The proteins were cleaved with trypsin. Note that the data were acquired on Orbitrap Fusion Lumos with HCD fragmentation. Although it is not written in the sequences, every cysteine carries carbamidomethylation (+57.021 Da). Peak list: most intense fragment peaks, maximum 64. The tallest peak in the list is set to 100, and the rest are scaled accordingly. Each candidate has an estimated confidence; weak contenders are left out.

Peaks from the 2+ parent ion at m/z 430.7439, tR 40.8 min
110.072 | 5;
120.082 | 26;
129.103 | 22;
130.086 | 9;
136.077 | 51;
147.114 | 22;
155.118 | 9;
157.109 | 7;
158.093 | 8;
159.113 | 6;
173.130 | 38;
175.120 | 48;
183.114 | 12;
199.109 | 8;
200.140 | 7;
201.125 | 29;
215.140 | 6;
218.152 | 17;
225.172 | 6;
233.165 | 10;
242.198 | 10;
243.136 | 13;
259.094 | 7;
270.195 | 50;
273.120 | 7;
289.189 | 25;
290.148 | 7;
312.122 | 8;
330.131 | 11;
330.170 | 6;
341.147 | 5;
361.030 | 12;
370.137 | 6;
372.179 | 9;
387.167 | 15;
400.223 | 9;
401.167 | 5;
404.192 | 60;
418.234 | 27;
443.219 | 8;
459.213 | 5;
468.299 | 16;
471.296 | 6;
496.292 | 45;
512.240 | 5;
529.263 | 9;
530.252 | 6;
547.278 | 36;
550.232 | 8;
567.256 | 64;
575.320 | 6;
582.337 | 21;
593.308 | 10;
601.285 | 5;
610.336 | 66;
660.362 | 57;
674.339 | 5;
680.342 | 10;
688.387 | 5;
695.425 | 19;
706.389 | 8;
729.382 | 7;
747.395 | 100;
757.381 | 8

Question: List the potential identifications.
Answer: LSLQ[+0.9840]EAAK
Confidence: 99%
Lower-ranked matches: none close

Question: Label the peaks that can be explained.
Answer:
- 129.10: y1-H2O+
- 130.09: y1-NH3+
- 147.11: y1+
- 173.13: a2+
- 183.11: b2-H2O+
- 200.14: y2-H2O+
- 201.13: b2+
- 218.15: y2+
- 289.19: y3+
- 312.12: int. Q[+0.9840]EA-H2O
- 330.13: int. Q[+0.9840]EA
- 330.17: int. SLQ[+0.9840]
- 372.18: int. LQ[+0.9840]E
- 400.22: y4-H2O+
- 401.17: int. Q[+0.9840]EAA
- 418.23: y4+
- 443.22: int. LQ[+0.9840]EA
- 459.21: int. SLQ[+0.9840]E
- 529.26: y5-H2O+
- 530.25: y5-NH3+
- 547.28: y5+
- 660.36: y6+
- 729.38: y7-H2O+
- 747.40: y7+

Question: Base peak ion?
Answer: Peak at m/z 747.395, assigned y7+: the last 7 residues (SLQEAAK), charge 1+.

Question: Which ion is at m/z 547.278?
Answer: m/z: 547.278 | Ion: y5+ | Description: the last 5 residues (QEAAK), charge 1+